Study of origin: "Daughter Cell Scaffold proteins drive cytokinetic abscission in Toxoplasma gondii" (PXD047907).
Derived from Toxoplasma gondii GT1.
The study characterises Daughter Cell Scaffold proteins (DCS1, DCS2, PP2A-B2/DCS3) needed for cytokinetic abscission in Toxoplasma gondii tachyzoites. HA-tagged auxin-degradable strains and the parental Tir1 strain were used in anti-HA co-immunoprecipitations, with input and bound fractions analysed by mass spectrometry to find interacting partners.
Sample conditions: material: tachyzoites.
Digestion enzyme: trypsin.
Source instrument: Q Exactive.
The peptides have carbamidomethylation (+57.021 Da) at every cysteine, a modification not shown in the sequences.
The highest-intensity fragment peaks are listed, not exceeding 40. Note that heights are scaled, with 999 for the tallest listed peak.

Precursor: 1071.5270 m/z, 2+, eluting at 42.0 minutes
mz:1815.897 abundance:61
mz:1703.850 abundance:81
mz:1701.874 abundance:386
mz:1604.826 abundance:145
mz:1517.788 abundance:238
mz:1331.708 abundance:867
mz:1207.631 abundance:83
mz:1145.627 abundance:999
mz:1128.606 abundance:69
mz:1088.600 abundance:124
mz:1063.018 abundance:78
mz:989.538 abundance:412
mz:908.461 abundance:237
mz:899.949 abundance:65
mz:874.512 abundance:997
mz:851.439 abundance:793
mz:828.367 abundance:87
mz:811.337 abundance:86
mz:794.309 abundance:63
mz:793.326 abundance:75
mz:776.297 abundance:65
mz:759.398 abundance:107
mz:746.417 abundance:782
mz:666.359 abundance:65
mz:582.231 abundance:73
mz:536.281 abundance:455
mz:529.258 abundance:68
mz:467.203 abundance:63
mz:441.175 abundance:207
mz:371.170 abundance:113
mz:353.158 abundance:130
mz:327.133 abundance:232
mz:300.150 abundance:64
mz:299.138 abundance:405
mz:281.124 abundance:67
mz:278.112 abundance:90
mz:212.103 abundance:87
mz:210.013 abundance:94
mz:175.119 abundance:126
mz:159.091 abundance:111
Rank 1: YYNPSWWGVDKPLPTYR (near certain)
Modifications: none; Elemental formula: C104H140N24O26; Error: +1.1 ppm; Bonds covered: 12 of 16; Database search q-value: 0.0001; Source protein: asparagine synthase (glutamine-hydrolyzing) (TGGT1_253430, A0A125YQ67); Location: 221-237; Organism: Toxoplasma gondii; Observed mass: 2141.039 Da; Residues whose order the peaks leave open: P12-L13, P14-Y16
Peak labels:
- 159.091: immonium W
- 175.119: y1
- 212.103: int NP
- 278.112: int YN
- 299.138: a2
- 327.133: b2
- 353.158: int PSW-H2O
- 371.170: int PSW
- 441.175: b3
- 529.258: int WWGV
- 536.281: y4
- 666.359: y11^2
- 746.417: y6
- 759.398: y12^2
- 793.326: b6-H2O
- 794.309: b6-NH3
- 811.337: b6
- 851.439: y14^2
- 874.512: y7
- 899.949: y15-NH3^2
- 908.461: y15^2
- 989.538: y8
- 1063.018: prec-NH3^2
- 1088.600: y9
- 1128.606: y10-NH3
- 1145.627: y10
- 1331.708: y11
- 1517.788: y12
- 1604.826: y13
- 1701.874: y14